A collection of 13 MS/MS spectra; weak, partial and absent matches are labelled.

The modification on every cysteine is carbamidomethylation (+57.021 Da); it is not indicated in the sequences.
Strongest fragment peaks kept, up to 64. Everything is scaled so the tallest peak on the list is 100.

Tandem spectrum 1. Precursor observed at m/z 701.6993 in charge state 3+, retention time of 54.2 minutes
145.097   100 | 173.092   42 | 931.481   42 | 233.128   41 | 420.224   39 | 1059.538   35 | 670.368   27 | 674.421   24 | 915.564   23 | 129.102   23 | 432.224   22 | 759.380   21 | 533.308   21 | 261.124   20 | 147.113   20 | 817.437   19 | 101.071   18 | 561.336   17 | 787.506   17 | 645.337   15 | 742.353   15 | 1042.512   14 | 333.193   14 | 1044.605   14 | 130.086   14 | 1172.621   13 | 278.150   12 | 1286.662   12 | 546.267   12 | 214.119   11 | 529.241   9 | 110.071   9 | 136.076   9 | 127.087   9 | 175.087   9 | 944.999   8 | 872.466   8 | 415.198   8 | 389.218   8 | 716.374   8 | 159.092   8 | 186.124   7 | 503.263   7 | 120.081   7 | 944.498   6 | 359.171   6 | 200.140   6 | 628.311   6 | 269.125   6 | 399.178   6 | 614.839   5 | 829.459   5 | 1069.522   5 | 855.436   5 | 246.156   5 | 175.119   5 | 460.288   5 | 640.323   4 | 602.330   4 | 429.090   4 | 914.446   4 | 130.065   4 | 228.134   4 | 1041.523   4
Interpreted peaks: 420.224 = y3+, 1059.538 = y8+, 670.368 = y5+, 129.102 = y1-H2O+, 533.308 = y4+, 147.113 = y1+, 817.437 = y6+, 101.071 = Imm-Q, 1042.512 = y8-NH3+, 333.193 = y2+, 130.086 = y1-NH3+, 1286.662 = b11+, 110.071 = Imm-H, 136.076 = Imm-Y, 944.999 = y15++ 13C, 389.218 = PYK internal, 716.374 = PYKNVN internal, 159.092 = Imm-W, 503.263 = PYKN internal, 120.081 = Imm-F, 944.498 = y15++, 399.178 = NFH internal, 602.330 = PYKNV internal, 914.446 = b8-NH3+, 1041.523 = y8-H2O+
Best hit: [+43.0058]-TAPYKNVNIQNFHISWK (98%)
Molecular formula: C97H143N27O26; Calculated mass: 2102.0698 Da; Bond coverage: 8 of 16; Organism: Homo sapiens; Observed mass: 2102.076 Da

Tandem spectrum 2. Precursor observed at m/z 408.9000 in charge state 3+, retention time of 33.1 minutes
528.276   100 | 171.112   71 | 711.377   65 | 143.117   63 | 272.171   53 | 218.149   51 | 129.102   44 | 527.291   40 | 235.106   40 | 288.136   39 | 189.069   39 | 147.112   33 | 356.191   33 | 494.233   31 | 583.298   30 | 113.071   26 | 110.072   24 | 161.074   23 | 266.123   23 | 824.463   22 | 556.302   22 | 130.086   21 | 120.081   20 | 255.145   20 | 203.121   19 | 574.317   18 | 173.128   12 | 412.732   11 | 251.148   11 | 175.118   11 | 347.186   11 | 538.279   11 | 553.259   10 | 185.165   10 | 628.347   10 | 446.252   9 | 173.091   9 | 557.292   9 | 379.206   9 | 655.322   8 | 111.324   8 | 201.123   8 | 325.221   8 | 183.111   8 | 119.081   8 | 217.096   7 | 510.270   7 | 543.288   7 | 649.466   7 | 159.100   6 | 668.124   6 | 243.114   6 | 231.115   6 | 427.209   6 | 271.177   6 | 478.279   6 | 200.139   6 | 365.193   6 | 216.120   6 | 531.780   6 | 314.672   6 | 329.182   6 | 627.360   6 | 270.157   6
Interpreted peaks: 171.112 = b2+, 711.377 = y6+, 143.117 = a2+, 218.149 = y2+, 129.102 = y1-H2O+, 288.136 = GMV internal, 147.112 = y1+, 356.191 = y6++, 494.233 = HQVE internal, 110.072 = Imm-H, 824.463 = y7+, 556.302 = y10++, 130.086 = y1-NH3+, 574.317 = y5+, 412.732 = y7++, 347.186 = y3+, 557.292 = y5-NH3+, 379.206 = IHQ internal, 201.123 = y2-NH3+, 478.279 = VIHQ internal, 200.139 = y2-H2O+, 365.193 = HQV internal, 329.182 = y3-H2O+
Best hit: IGMVIHQVEAK (90%)
Molecular formula: C54H93N15O15S; Calculated mass: 1223.6696 Da; Bond coverage: 8 of 10; Organism: Homo sapiens; Observed mass: 1223.678 Da

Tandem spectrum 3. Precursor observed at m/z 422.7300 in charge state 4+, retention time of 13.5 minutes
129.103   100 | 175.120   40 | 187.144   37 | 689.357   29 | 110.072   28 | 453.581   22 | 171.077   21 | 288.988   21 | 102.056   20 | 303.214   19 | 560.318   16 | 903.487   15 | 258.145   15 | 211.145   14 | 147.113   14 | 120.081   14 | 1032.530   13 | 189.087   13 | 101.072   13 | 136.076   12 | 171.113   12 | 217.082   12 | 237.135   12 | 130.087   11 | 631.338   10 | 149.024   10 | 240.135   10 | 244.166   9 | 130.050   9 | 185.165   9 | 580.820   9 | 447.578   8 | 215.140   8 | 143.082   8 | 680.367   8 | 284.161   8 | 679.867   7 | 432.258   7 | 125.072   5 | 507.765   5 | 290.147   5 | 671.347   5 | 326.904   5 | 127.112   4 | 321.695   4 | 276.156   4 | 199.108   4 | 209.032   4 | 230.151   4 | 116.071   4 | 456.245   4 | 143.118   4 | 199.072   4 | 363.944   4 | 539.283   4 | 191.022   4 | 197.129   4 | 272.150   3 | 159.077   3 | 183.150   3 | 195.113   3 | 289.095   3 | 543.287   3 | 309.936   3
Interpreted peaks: 175.120 = y1+, 689.357 = y5+, 453.581 = y11+++, 102.056 = Imm-E, 303.214 = y2+, 560.318 = y4+, 903.487 = y7+, 1032.530 = y8+, 189.087 = a2+, 101.072 = Imm-Q, 217.082 = b2+, 631.338 = y10++, 580.820 = y9++, 680.367 = y11++ 13C, 679.867 = y11++, 432.258 = y3+, 507.765 = y8-H2O++, 671.347 = y5-H2O+, 456.245 = PTKE internal, 199.072 = b2-H2O+, 272.150 = y4-NH3++, 543.287 = y4-NH3+
Best hit: N[+0.9840]TLPTKETIEQEKR (75%); alternatively NTLPTKETIEQEKR selected as M+1 (15%)
The extra dalton could be deamidation or an isotope peak.
Organism: Homo sapiens; Observed mass: 1686.891 Da

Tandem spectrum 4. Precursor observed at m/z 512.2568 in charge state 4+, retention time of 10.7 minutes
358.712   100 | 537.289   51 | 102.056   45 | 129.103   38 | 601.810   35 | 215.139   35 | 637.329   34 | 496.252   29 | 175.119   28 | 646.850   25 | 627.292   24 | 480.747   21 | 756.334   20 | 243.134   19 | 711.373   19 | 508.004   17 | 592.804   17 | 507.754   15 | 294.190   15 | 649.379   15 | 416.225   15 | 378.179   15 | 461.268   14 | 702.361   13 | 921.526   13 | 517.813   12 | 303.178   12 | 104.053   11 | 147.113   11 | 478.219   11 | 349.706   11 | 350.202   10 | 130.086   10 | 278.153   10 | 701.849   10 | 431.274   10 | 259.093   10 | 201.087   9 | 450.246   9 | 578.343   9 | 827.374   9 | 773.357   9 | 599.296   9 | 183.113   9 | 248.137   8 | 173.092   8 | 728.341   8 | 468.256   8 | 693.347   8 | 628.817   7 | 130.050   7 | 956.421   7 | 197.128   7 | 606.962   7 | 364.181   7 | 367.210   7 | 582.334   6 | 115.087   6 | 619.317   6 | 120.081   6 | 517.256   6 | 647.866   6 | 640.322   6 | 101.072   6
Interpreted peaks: 358.712 = y5++, 537.289 = y8++, 102.056 = Imm-E, 601.810 = y9++, 215.139 = EL-CO internal, 637.329 = y10++, 496.252 = b4-NH3+, 175.119 = y1+, 627.292 = b5-NH3+, 480.747 = y7++, 756.334 = b6-NH3+, 243.134 = EL internal, 508.004 = prec-NH3++++, 592.804 = y9-H2O++, 507.754 = prec-H2O++++, 294.190 = y4++, 416.225 = y6++, 378.179 = b6-H2O++, 303.178 = y2+, 104.053 = Imm-M, 478.219 = b8-H2O++, 349.706 = y5-H2O++, 350.202 = y5-NH3++, 701.849 = y11++, 431.274 = y3+, 201.087 = EA internal, 827.374 = b7-NH3+, 773.357 = b6+, 248.137 = b4-H2O++, 173.092 = EA-CO internal, 628.817 = y10-NH3++, 956.421 = b8-NH3+, 606.962 = y14+++, 367.210 = b3-NH3+, 101.072 = a1+
Best hit: QVREMEAELEDERKQR (99%)
Molecular formula: C82H140N28O31S; Calculated mass: 2044.9960 Da; Bond coverage: 12 of 15; Organism: Homo sapiens; Observed mass: 2044.998 Da

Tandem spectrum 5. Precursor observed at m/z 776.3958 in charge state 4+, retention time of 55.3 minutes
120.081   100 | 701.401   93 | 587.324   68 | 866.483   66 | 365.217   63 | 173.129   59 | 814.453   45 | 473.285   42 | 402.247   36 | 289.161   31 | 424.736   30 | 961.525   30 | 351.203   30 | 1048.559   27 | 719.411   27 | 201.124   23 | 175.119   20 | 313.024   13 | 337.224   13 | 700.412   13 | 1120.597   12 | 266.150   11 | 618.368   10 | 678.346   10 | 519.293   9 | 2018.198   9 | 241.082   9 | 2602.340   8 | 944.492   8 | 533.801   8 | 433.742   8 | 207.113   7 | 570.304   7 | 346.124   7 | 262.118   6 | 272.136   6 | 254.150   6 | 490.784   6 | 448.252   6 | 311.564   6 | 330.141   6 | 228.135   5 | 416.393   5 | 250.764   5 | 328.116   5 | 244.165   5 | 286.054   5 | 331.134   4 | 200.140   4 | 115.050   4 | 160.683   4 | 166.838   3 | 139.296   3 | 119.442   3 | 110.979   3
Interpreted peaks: 120.081 = Imm-F, 701.401 = b8-H2O+, 587.324 = y5+, 365.217 = VPPA internal, 173.129 = a2+, 814.453 = y7+, 473.285 = y4+, 402.247 = y3+, 289.161 = y2+, 961.525 = y8+, 1048.559 = y9+, 719.411 = b8+, 201.124 = b2+, 175.119 = y1+, 700.412 = y6+, 266.150 = PPA internal, 519.293 = PPAVPG internal, 944.492 = y8-NH3+, 570.304 = y5-NH3+, 346.124 = SEE internal, 262.118 = FN internal, 272.136 = y2-NH3+, 254.150 = VPG internal, 448.252 = b5-H2O+, 330.141 = SGGQ internal, 228.135 = NL internal, 328.116 = SEE-H2O internal, 200.140 = NL-CO internal, 115.050 = GG internal
Best hit: TVPPAVPGVTFLSGGQSEEEASFNLNAINR selected as M+1 (90%)
Molecular formula: C136H213N37O46; Calculated mass: 3100.5465 Da; Bond coverage: 11 of 29; Organism: Homo sapiens; Observed mass: 3101.554 Da (M+1 peak)

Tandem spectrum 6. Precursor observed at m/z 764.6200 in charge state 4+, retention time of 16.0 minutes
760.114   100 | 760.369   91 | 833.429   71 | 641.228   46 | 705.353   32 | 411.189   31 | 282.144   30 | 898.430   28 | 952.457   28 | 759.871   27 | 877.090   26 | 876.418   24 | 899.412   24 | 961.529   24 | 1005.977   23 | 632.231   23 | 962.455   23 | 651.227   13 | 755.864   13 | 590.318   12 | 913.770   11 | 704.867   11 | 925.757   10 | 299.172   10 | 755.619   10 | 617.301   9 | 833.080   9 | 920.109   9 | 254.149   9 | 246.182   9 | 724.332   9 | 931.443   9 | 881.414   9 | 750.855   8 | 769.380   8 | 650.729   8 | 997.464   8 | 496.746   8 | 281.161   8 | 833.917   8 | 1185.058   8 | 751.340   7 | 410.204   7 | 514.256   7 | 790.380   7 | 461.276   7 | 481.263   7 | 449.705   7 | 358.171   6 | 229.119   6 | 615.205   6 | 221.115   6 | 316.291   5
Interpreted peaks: 760.114 = prec-NH3++++, 760.369 = y14-NH3++, 833.429 = y7+, 705.353 = y6+, 411.189 = b4-NH3+, 282.144 = b3-NH3+, 952.457 = y25+++, 759.871 = prec-H2O++++, 876.418 = y23+++, 961.529 = y8+, 1005.977 = y18++, 962.455 = y17++, 590.318 = y5+, 704.867 = y13++, 299.172 = b3+, 246.182 = y2+, 997.464 = y18-NH3++, 281.161 = b3-H2O+, 751.340 = b13-NH3++, 410.204 = b4-H2O+, 514.256 = b9-NH3++, 461.276 = y4+, 481.263 = y8++, 449.705 = b8-H2O++, 358.171 = KND internal, 229.119 = VE internal
Best hit: QAVEMKNDKSEEEQSSSSVKKDETNVK selected as M+1 (90%)
Molecular formula: C123H208N36O52S; Calculated mass: 3053.4459 Da; Bond coverage: 12 of 26; Organism: Homo sapiens; Observed mass: 3054.451 Da (M+1 peak)

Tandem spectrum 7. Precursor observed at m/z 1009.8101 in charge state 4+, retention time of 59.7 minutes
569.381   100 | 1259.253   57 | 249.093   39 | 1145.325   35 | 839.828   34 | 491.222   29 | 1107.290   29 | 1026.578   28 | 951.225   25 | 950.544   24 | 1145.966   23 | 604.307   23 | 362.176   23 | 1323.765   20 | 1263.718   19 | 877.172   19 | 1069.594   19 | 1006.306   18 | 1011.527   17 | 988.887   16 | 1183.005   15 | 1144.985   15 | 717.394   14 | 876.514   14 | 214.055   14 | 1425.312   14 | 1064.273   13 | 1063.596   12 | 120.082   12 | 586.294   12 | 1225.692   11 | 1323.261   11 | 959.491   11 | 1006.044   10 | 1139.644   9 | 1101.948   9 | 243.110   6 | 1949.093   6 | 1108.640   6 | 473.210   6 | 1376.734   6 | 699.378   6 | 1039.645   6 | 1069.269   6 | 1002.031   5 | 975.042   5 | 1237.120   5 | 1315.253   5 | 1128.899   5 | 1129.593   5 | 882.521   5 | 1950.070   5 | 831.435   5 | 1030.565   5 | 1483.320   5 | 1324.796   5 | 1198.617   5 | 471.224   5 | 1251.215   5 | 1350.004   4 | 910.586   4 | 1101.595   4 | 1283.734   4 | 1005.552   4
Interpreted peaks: 569.381 = y5+, 1259.253 = y23++, 249.093 = b2+, 1145.325 = y31+++ 13C, 839.828 = y23+++, 491.222 = b4+, 1107.290 = y30+++, 1026.578 = y28+++, 950.544 = y26+++, 604.307 = b5+, 362.176 = b3+, 1323.765 = y24++ 13C, 1069.594 = y29+++ 13C, 988.887 = y27+++, 1144.985 = y31+++, 717.394 = b6+, 1425.312 = y26++, 120.082 = Imm-F, 586.294 = b5-H2O+, 1225.692 = y33+++, 1323.261 = y24++, 959.491 = b8+, 243.110 = NQ internal, 473.210 = b4-H2O+, 699.378 = b6-H2O+, 1069.269 = y29+++, 882.521 = y24+++, 831.435 = b7+, 471.224 = NQLD internal, 910.586 = y8+, 1005.552 = prec-NH3++++
Best hit: TM[+15.9949]LELLNQLDGFQPNTQVKVIAATNRVDILDPALLR (90%)
Molecular formula: C178H299N49O55S; Calculated mass: 4035.1827 Da; Bond coverage: 13 of 35; Organism: Homo sapiens; Observed mass: 4035.211 Da

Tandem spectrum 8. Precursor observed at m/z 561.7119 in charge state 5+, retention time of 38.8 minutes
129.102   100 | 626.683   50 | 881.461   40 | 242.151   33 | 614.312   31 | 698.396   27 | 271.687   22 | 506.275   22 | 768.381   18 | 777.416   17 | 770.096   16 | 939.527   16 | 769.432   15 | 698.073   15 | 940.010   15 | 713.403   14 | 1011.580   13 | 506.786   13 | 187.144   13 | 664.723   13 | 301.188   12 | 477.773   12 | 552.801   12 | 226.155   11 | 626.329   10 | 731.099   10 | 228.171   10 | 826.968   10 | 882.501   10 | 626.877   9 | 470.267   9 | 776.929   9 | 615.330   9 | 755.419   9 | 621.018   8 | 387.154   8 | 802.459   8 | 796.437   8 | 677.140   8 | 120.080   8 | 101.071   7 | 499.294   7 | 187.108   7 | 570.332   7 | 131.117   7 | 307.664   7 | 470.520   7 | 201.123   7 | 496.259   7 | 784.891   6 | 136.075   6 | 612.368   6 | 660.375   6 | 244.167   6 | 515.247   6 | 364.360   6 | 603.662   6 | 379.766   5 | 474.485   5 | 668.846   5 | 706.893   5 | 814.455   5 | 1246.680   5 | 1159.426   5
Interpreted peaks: 129.102 = y1-H2O+, 626.683 = y18+++, 614.312 = b6+, 271.687 = y5++, 506.275 = y10++, 777.416 = y15++, 939.527 = y18++, 769.432 = y22+++, 698.073 = y20+++, 301.188 = y3+, 477.773 = y9++, 226.155 = y2-H2O+, 731.099 = y21+++, 228.171 = b2+, 826.968 = y16++, 882.501 = y17-NH3++, 626.877 = y12++, 776.929 = b15++, 387.154 = GDVD internal, 802.459 = y23+++, 796.437 = b8-H2O+, 499.294 = b5+, 570.332 = y11++, 307.664 = b6++, 244.167 = y2+
Best hit: VKGDVDVTLPKVEGDLKGPEADIKGPK (99%)
Molecular formula: C124H210N32O41; Calculated mass: 2803.5331 Da; Bond coverage: 15 of 26; Organism: Homo sapiens; Observed mass: 2803.523 Da

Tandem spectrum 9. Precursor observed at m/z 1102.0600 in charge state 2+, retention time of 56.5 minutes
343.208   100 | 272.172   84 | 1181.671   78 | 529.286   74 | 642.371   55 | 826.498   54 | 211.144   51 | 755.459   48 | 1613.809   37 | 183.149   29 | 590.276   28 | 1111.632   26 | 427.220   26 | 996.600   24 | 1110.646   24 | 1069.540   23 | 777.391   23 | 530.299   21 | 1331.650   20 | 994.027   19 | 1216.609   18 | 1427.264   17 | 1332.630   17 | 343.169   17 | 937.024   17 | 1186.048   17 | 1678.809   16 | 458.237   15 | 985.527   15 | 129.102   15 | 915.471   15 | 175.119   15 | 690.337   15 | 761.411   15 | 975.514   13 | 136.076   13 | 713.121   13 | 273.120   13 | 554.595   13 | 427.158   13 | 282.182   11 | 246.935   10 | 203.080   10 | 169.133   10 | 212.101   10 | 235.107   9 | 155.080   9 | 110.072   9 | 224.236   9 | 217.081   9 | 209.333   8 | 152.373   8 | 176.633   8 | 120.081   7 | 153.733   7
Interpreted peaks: 343.208 = y3+, 272.172 = y2+, 1181.671 = y11+, 529.286 = y4+, 642.371 = y5+, 826.498 = y7+, 211.144 = PL internal, 755.459 = y6+, 1613.809 = y15+, 183.149 = PL-CO internal, 590.276 = b5+, 427.220 = b4+, 996.600 = y9+, 1110.646 = y10+, 994.027 = y18++, 175.119 = y1+, 136.076 = Imm-Y, 217.081 = b2+
Best hit: DTPLYTDN[+0.9840]TANGIALLWAPR (80%); alternatively DTPLYTDNTAN[+0.9840]GIALLWAPR (10%); alternatively DTPLYTDNTANGIALLWAPR selected as M+1 (10%)
Organism: Homo sapiens; Observed mass: 2202.105 Da

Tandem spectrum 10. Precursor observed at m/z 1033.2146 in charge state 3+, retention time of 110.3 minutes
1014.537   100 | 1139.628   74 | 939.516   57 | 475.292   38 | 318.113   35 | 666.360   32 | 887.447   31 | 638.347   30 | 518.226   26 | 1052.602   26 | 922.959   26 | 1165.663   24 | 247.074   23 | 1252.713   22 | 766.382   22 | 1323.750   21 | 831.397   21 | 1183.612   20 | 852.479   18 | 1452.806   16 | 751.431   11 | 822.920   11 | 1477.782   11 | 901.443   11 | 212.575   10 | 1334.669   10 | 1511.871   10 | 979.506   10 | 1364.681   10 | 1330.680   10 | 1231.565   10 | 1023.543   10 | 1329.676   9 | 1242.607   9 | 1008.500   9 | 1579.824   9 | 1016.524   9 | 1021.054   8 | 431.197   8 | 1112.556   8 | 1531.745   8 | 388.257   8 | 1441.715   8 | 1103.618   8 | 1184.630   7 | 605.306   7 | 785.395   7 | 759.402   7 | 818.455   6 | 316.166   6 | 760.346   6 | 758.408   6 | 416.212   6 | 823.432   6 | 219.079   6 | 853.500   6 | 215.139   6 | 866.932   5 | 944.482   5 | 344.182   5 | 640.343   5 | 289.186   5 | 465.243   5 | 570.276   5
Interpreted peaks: 1014.537 = b10+, 1139.628 = y10+, 939.516 = y8+, 475.292 = y4+, 887.447 = b17++, 638.347 = y5+, 518.226 = PAFSD internal, 1052.602 = y9+, 922.959 = b18++, 1252.713 = y11+, 766.382 = b15++, 1323.750 = y12+, 852.479 = y7+, 1452.806 = y13+, 751.431 = y6+, 822.920 = b16++, 901.443 = b9+, 979.506 = b19++, 1330.680 = b13+ 13C, 1329.676 = b13+, 1531.745 = b15+, 388.257 = y3+, 605.306 = b6+, 316.166 = PAF internal, 215.139 = TL internal
Best hit: LHAGPEPQALPAFSDLEALSLSTLYSLQK selected as M+1 (90%)
Molecular formula: C141H222N34O44; Calculated mass: 3095.6179 Da; Bond coverage: 16 of 28; Organism: Homo sapiens; Observed mass: 3096.622 Da (M+1 peak)

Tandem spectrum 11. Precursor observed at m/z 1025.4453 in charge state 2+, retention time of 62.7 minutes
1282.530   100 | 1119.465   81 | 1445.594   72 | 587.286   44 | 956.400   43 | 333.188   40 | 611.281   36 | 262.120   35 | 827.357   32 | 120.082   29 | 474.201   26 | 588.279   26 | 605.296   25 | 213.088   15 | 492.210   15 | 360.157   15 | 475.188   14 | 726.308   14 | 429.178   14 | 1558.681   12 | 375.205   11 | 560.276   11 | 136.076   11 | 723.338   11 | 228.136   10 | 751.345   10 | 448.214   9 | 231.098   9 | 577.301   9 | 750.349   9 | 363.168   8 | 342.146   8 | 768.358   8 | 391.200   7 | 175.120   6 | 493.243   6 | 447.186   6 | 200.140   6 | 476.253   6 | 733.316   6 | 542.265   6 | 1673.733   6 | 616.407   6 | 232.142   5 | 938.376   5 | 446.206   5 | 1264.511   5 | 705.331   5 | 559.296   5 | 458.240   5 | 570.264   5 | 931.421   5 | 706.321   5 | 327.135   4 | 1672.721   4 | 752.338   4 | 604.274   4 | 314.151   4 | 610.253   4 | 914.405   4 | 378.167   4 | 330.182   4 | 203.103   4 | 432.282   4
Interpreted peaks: 1282.530 = y10+, 1119.465 = y9+, 1445.594 = y11+, 587.286 = b5-H2O+, 956.400 = y8+, 333.188 = y3+, 611.281 = y5+, 262.120 = FN internal, 827.357 = y7+, 120.082 = Imm-F, 474.201 = b4-H2O+, 605.296 = b5+, 213.088 = b2-H2O+, 492.210 = b4+, 360.157 = b3-H2O+, 475.188 = b4-NH3+, 726.308 = y6+, 1558.681 = y12+, 375.205 = FNL internal, 136.076 = Imm-Y, 228.136 = NL internal, 448.214 = y4+, 231.098 = b2+, 577.301 = a5+, 750.349 = b6-H2O+, 363.168 = TFN internal, 768.358 = b6+, 391.200 = NLY internal, 175.120 = y1+, 200.140 = NL-CO internal, 476.253 = TFNL internal, 1673.733 = y13+ 13C, 232.142 = y2+, 1264.511 = y10-H2O+, 931.421 = b7+, 327.135 = YY internal, 1672.721 = y13+, 914.405 = b7-NH3+, 378.167 = b3+, 203.103 = a2+
Best hit: ETFNLYYYETDYDTGR (99%)
Molecular formula: C93H124N20O33; Calculated mass: 2048.8640 Da; Bond coverage: 14 of 15; Organism: Homo sapiens; Observed mass: 2048.876 Da

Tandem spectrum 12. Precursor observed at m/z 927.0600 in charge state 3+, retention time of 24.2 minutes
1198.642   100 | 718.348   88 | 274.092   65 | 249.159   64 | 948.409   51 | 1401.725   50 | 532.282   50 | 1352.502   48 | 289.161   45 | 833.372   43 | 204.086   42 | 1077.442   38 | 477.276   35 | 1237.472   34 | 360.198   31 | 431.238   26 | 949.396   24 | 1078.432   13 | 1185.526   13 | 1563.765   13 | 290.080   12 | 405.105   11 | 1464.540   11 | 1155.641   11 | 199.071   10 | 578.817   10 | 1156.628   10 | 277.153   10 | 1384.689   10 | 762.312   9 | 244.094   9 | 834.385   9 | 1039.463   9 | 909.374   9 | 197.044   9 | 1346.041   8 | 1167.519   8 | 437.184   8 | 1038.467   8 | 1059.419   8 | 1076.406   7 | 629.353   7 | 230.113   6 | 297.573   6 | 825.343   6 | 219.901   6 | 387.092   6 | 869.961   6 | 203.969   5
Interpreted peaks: 718.348 = y8+, 249.159 = a2+, 948.409 = y10+, 532.282 = y6+, 1352.502 = y13+, 289.161 = y3+, 833.372 = y9+, 1077.442 = y11+, 1237.472 = y12+, 360.198 = y4+, 431.238 = y5+, 1185.526 = b9+, 290.080 = CE internal, 405.105 = CED internal, 277.153 = b2+, 244.094 = QD internal, 1039.463 = b8+ 13C, 1167.519 = b9-H2O+, 437.184 = b3+, 1038.467 = b8+, 1059.419 = b17++, 230.113 = QT internal
Best hit: IYCEDKQTFLQDCEDDGETAAGGR selected as M+1 (90%)
Molecular formula: C113H172N32O46S2; Calculated mass: 2777.1545 Da; Bond coverage: 15 of 23; Organism: Homo sapiens; Observed mass: 2778.158 Da (M+1 peak)

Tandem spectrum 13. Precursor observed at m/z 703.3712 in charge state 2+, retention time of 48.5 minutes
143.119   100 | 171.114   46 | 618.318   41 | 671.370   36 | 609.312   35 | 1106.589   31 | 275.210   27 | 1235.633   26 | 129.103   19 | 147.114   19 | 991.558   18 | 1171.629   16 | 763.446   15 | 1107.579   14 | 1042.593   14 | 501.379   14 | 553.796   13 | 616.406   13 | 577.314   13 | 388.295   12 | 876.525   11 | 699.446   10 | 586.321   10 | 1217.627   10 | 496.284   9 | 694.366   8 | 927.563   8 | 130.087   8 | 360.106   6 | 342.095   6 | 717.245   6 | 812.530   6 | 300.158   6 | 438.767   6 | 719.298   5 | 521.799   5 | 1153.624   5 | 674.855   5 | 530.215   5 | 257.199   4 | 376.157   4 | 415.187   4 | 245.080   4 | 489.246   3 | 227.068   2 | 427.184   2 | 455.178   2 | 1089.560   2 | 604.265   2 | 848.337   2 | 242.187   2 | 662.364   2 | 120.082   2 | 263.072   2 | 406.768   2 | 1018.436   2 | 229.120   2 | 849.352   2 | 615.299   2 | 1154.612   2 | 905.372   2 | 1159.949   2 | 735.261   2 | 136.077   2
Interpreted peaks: 143.119 = a2+, 171.114 = b2+, 618.318 = y10++, 671.370 = prec-CH4SO++, 609.312 = y10-H2O++, 1106.589 = y9+, 275.210 = y2+, 1235.633 = y10+, 129.103 = y1-H2O+, 147.114 = y1+, 991.558 = y8+, 1171.629 = y10-CH4SO+, 763.446 = y6+, 1042.593 = y9-CH4SO+, 501.379 = y4+, 553.796 = y9++, 616.406 = y5+, 388.295 = y3+, 876.525 = y7+, 699.446 = y6-CH4SO+, 586.321 = y10-CH4SO++, 1217.627 = y10-H2O+, 496.284 = y8++, 694.366 = prec-H2O++, 927.563 = y8-CH4SO+, 130.087 = y1-NH3+, 360.106 = EDD internal, 342.095 = EDD-H2O internal, 812.530 = y7-CH4SO+, 300.158 = b3+, 438.767 = y7++, 521.799 = y9-CH4SO++, 674.855 = y11++, 530.215 = b5+, 257.199 = y2-H2O+, 376.157 = DLM[+15.9949] internal, 415.187 = b4+, 245.080 = ED internal, 227.068 = ED-H2O internal, 1089.560 = y9-NH3+, 242.187 = IK internal, 263.072 = M[+15.9949]D internal, 406.768 = y7-CH4SO++, 1018.436 = b9+, 229.120 = DL internal, 905.372 = b8+
Best hit: GIEDDLM[+15.9949]DLIKK (99%)
Molecular formula: C60H104N14O22S; Calculated mass: 1404.7170 Da; Bond coverage: 11 of 11; Organism: Homo sapiens; Observed mass: 1404.728 Da

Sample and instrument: The sample is from Homo sapiens. The digest was prepared with trypsin. The peptide ions were fragmented by HCD.